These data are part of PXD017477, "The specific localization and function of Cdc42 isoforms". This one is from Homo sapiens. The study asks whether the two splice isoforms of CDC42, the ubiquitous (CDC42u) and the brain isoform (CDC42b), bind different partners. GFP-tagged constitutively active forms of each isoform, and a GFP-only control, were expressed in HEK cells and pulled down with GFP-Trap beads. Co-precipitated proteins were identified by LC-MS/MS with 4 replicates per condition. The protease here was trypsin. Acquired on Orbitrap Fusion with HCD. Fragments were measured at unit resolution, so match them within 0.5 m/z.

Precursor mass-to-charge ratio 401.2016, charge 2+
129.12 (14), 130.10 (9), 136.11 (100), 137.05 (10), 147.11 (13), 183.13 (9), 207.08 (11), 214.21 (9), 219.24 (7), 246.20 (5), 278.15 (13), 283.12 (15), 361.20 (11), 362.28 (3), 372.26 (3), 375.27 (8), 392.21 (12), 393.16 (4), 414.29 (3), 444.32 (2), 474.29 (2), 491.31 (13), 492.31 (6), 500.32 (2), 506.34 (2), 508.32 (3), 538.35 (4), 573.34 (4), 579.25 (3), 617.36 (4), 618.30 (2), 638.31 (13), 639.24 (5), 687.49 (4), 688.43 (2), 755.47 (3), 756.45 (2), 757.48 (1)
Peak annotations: nothing assigned
Peptide candidates: unknown